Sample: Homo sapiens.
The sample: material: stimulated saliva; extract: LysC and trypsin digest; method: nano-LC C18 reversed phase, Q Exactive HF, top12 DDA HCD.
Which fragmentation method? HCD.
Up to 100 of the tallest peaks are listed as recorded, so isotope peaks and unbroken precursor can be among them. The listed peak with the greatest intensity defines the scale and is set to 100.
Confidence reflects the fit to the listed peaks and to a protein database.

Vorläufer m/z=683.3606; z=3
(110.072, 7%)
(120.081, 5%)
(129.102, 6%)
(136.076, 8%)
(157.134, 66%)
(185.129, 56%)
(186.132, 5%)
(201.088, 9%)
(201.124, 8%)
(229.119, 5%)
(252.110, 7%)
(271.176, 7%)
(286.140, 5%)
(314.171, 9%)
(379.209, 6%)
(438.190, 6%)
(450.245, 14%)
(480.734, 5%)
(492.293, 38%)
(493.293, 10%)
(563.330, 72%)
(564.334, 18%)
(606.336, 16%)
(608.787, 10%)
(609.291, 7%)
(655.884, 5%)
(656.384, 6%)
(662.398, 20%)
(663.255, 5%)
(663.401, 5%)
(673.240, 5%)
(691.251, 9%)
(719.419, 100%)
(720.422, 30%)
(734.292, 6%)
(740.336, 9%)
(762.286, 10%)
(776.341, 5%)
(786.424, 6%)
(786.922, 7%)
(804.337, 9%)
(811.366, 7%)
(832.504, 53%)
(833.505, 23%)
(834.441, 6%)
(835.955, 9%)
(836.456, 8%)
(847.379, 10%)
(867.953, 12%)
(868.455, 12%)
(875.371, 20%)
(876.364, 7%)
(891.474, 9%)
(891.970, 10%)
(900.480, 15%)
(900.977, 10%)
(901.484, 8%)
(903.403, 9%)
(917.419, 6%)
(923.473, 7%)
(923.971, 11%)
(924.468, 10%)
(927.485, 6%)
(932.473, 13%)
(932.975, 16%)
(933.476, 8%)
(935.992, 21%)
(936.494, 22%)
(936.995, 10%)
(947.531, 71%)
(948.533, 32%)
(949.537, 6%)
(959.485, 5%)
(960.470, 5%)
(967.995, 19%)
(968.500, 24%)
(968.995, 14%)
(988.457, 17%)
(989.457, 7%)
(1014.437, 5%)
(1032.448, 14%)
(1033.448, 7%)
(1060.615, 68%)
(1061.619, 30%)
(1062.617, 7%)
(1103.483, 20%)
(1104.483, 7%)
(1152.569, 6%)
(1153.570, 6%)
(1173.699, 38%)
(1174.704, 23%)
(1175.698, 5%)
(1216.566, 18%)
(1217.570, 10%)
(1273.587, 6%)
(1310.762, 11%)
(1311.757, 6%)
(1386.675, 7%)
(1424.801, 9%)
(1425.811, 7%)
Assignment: IAEYM(+15.99)NHLIDIGVAGFRL [tentative]; or IAEYM(+15.99)NHLIDIGVAGFRI [tentative]
Leucine and isoleucine cannot be told apart here.
Fragment matches under the best match: y7 = 719.419, y5 = 563.330, y9 = 947.531, y10 = 1060.615, a2 = 157.134, b2 = 185.129, y8 = 832.504, y4 = 492.293, y11 = 1173.699, y9 M+1 = 948.533, y10 M+1 = 1061.619, y7 M+1 = 720.422, y17^2 M+1 = 968.500, y8 M+1 = 833.505, y11 M+1 = 1174.704, y17-CH4SO^2 M+1 = 936.494, y17-CH4SO^2 = 935.992, y6 = 662.398, b7 = 875.371, y17^2 = 967.995, b10 = 1216.566, y5 M+1 = 564.334, b8 = 988.457, y16^2 M+1 = 932.975, y16-CH4SO^2 = 900.480, y17^2 M+2 = 968.995, y16^2 = 932.473, y15^2 = 867.953, y15^2 M+1 = 868.455, y12 = 1310.762, y16-H2O^2 M+1 = 923.971, y16-H2O^2 M+2 = 924.468, y4 M+1 = 493.293, y16-CH4SO^2 M+1 = 900.977, b10 M+1 = 1217.570, y17-CH4SO^2 M+2 = 936.995, a7 = 847.379, b10^2 = 608.787, b3 = 314.171, y15-CH4SO^2 = 835.955, int(AE) = 201.088, y13 = 1424.801, int(ID-CO) = 201.124, y16^2 M+2 = 933.476, y16-CH4SO^2 M+2 = 901.484, imm(Y) = 136.076, y15-CH4SO^2 M+1 = 836.456, y13 M+1 = 1425.811, y16-H2O^2 = 923.473, b8 M+1 = 989.457, imm(H) = 110.072, y2-NH3 = 271.176, y14^2 M+1 = 786.922, b10^2 M+1 = 609.291, y10 M+2 = 1062.617, b12 = 1386.675, int(NH) = 252.110, b7^2 = 438.190, y9 M+2 = 949.537, b10-CH4SO = 1152.569, y14^2 = 786.424, y12^2 M+1 = 656.384, b10-CH4SO M+1 = 1153.570, y12 M+1 = 1311.757, y17-NH3^2 = 959.485, b2 M+1 = 186.132, y12^2 = 655.884, y6 M+1 = 663.401, y11 M+2 = 1175.698, imm(F) = 120.081, int(ID) = 229.119, int(DIG) = 286.140